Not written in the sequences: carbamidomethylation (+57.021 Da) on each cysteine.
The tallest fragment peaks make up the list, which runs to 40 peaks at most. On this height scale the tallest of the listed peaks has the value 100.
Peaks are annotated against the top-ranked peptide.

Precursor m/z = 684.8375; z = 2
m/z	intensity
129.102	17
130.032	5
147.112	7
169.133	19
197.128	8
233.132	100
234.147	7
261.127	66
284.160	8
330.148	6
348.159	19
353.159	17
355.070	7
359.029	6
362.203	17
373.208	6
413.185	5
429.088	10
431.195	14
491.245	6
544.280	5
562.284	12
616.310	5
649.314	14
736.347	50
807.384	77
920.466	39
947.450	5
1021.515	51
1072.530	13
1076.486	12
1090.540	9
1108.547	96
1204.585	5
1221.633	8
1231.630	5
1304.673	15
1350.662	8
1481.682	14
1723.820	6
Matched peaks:
147.112	y1
234.147	y2
362.203	y4
491.245	y5
649.314	y7
736.347	y8
920.466	y10
1021.515	y11
1108.547	y12
1221.633	y13
261.127	b2
348.159	b3
562.284	b5
807.384	b8
129.102	y1-H2O
1090.540	y12-H2O
197.128	b2-CH4SO
284.160	b3-CH4SO
330.148	b3-H2O
431.195	b4-H2O
544.280	b5-H2O
233.132	a2
373.208	internal STLA
Putative peptide: M[+15.9949]LSTLASSAEGASK (prob. 99%)
Modifications: oxidation on M1
Elemental formula: C55H97N15O23S
Calculated mass: 1367.6602 Da
Backbone bonds with an ion: 12 of 13
Precursor neutral mass: 1367.660 Da

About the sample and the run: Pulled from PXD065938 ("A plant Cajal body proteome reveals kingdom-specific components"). Species: Nicotiana benthamiana. The sample: material: leaf nuclear fractions and isolated Cajal bodies; extract: fluorescence-activated sorted nuclei and particles, crosslink reversed; method: label-free, Orbitrap Exploris 480, top20 HCD; pooled peak list. The peptides result from digestion with trypsin. Processing: isotope clusters collapsed and converted to charge 1; other peaks left as measured.